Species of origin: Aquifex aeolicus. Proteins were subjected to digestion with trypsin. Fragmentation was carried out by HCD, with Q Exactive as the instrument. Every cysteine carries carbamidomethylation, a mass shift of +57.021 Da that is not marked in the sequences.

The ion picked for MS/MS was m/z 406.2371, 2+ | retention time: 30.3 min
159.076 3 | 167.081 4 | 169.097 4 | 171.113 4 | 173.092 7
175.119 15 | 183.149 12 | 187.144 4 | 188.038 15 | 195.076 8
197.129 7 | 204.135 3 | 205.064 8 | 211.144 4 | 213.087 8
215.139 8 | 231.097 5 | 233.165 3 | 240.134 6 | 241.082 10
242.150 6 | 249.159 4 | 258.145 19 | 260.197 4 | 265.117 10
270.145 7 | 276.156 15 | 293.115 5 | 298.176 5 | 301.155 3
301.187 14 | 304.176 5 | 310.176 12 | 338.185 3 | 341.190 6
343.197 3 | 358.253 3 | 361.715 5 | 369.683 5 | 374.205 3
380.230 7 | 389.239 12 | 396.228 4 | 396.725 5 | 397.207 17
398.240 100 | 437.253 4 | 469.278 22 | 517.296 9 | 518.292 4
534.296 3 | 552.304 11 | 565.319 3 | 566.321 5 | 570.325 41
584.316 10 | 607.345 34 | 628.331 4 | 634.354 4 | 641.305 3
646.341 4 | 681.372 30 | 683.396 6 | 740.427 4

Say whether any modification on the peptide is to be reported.
No, none to report.

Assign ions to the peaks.
204.135 = y2; 301.187 = y3; 398.240 = y4; 469.278 = y5; 570.325 = y6; 740.427 = y8; 242.150 = b3; 343.197 = b4; 380.230 = y4-H2O; 361.715 = y8-H2O++; 396.228 = b5-H2O; 270.145 = internal TAP

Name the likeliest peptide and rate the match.
AGITAPPGK (very high)

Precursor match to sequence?
The m/z calculates to 406.2373, so the error is -0.4 ppm.

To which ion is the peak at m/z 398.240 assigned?
The m/z 398.240 peak is y4, meaning the last 4 residues (PPGK), charge 1+.